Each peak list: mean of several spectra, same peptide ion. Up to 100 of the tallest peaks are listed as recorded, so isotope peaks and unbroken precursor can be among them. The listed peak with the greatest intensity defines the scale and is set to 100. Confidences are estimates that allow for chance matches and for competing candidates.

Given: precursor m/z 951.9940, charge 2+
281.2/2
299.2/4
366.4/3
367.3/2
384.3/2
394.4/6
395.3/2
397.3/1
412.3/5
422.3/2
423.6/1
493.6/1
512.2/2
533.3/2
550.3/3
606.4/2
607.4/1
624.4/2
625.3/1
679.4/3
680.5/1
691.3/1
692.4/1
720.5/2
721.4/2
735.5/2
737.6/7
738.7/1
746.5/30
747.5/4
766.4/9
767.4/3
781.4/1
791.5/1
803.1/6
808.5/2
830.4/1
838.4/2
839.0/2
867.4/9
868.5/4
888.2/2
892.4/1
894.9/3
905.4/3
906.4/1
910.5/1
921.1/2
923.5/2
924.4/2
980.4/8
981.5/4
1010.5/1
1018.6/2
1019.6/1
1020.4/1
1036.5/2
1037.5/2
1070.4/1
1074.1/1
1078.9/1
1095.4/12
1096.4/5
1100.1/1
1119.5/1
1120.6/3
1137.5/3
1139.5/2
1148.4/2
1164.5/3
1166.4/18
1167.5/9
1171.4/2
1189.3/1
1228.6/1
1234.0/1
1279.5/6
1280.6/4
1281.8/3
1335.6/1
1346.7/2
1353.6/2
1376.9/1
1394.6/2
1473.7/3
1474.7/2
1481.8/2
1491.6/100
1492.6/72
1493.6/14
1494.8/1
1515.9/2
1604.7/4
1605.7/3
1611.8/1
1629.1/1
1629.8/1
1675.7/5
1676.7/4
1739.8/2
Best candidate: QVAIPDIADLTSEQFQK
Confidence: very high, 99%
Other contenders: none
Modified residues: none | Monoisotopic mass: 1901.9735 Da | Source protein: Uncharacterized oxidoreductase YghA (yghA, P0AG84) | Taxon: Escherichia coli
Annotation: 1491.6 is y13; 1492.6 is y13 iso1; 746.5 is y13^2; 1166.4 is y10; 1095.4 is y9; 867.4 is y7; 766.4 is y6; 1167.5 is y10 iso1; 980.4 is y8; 1279.5 is y11; 412.3 is b4; 1675.7 is y15; 1096.4 is y9 iso1; 1280.6 is y11 iso1; 299.2 is b3; 981.5 is y8 iso1; 1676.7 is y15 iso1; 1604.7 is y14; 868.5 is y7 iso1; 1137.5 is b11; 1473.7 is y13-H2O; 1605.7 is y14 iso1; 767.4 is y6 iso1; 1120.6 is b11-NH3; 679.4 is y5; 550.3 is y4; 905.4 is b9-H2O; 923.5 is b9; 281.2 is b3-H2O; 1394.6 is y12; 1353.6 is b13; 1474.7 is y13-H2O iso1; 533.3 is y4-NH3; 924.4 is b9 iso1; 680.5 is y5 iso1

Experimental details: The sample derives from Escherichia coli. MS/MS fragmentation: CID. Fragment tolerance: 0.5 m/z.